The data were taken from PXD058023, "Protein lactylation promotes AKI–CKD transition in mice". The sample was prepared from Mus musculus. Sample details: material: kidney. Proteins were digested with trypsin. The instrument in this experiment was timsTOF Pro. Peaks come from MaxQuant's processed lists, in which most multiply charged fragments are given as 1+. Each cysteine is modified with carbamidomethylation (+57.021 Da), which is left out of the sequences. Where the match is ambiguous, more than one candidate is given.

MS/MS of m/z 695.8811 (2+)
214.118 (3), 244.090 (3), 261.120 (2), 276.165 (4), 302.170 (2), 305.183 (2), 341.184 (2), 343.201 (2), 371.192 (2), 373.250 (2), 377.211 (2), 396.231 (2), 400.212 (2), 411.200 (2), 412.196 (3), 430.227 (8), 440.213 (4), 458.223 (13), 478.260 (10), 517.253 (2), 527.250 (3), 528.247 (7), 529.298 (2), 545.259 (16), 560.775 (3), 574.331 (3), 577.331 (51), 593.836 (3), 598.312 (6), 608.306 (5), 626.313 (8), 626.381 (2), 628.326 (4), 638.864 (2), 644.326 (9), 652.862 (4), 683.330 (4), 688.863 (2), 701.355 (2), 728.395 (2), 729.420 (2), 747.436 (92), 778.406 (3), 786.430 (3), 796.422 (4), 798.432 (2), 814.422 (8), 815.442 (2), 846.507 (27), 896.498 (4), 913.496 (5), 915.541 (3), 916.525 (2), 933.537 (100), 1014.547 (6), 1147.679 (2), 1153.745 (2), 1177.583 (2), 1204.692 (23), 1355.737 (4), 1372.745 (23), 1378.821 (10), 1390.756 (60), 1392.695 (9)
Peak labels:
244.090  b3+
276.165  y2+
302.170  int K(hib)S
377.211  y3+
430.227  a4+
440.213  b4-H2O+
458.223  b4+
478.260  y4+
527.250  b5-H2O+
545.259  b5+
574.331  y10++
577.331  y5+
593.836  y11-H2O++
626.313  b6-H2O+
644.326  b6+
683.330  b7-H2O+
701.355  b7+
729.420  y7-H2O+
747.436  y7+
796.422  b8-H2O+
814.422  b8+
846.507  y8+
913.496  b9+
915.541  y9-H2O+
916.525  y9-NH3+
933.537  y9+
1014.547  b10+
1147.679  y10+
1204.692  y11+
1390.756  p+
Peptide matches: {"DAGK(hib)SVGIVTTTR": 0.90}
Modified residues: hydroxyisobutyrylation on K4 | Share of listed intensity explained: 79% | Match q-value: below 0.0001 | Neutral mass: 1389.748 Da | Stretches of unproven order: D1-A2, T12-R13